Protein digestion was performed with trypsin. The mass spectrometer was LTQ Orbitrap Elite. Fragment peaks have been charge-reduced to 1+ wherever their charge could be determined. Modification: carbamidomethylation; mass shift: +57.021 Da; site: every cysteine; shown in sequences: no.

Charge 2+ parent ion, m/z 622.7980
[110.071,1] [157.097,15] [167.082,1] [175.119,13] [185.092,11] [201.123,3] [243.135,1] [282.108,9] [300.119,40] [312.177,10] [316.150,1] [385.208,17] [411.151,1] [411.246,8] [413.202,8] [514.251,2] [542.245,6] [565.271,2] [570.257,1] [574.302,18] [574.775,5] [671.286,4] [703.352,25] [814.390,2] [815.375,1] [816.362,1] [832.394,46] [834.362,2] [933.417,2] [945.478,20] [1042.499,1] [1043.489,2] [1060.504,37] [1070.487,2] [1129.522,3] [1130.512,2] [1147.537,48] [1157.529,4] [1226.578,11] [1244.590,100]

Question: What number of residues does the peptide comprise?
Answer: It contains 10 residues.

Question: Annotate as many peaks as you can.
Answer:
- 110.071: immonium H
- 157.097: a(2)
- 167.082: b(2)-H2O
- 175.119: y(1)
- 185.092: b(2)
- 243.135: IE internal
- 282.108: b(3)-H2O
- 300.119: b(3)
- 312.177: y(2)
- 316.150: SDI internal
- 385.208: a(4)
- 411.246: y(3)
- 413.202: b(4)
- 514.251: a(5)
- 542.245: b(5)
- 565.271: y(9)-H2O^2
- 671.286: b(6)
- 703.352: y(5)
- 814.390: y(6)-H2O
- 815.375: y(6)-NH3
- 832.394: y(6)
- 933.417: b(8)
- 945.478: y(7)
- 1042.499: y(8)-H2O
- 1060.504: y(8)
- 1070.487: b(9)
- 1129.522: y(9)-H2O
- 1130.512: y(9)-NH3
- 1147.537: y(9)
- 1244.590: precursor

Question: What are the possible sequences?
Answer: PSDIEEYVHR
Probability correct: 0.99

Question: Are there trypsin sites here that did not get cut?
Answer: No missed cleavages.